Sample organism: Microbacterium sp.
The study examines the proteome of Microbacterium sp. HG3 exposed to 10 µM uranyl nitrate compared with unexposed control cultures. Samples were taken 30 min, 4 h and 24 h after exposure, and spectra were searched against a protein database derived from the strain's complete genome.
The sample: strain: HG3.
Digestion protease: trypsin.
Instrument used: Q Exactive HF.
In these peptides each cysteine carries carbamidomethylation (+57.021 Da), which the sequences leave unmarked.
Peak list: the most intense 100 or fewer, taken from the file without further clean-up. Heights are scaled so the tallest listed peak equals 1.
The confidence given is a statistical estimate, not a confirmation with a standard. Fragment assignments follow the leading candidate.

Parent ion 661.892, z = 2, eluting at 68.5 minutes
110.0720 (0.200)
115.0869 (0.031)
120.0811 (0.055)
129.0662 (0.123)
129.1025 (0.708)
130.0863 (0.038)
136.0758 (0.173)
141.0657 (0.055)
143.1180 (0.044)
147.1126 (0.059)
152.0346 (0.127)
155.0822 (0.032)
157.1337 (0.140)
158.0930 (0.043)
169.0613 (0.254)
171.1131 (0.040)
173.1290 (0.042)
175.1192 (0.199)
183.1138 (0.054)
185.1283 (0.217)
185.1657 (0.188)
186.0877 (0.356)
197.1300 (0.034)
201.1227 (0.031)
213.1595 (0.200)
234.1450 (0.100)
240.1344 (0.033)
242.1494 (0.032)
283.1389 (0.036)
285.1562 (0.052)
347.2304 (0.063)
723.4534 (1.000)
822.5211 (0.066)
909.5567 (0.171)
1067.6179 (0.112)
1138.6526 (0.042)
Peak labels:
m/z 723.4534: y7
m/z 185.1283: b2
m/z 175.1192: y1
m/z 909.5567: y9
m/z 157.1337: a2
m/z 1067.6179: y11
m/z 822.5211: y8
m/z 158.0930: y1-NH3
m/z 1138.6526: y12
Peptide call: LAAGTSVPGLPALR - 90%
Mods: none; Intensity explained: 39%; Backbone bonds with an ion: 6 of 13; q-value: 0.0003; Neutral mass: 1321.769 Da; Stretches of unproven order: L1-A2, G4-T5, P8-L13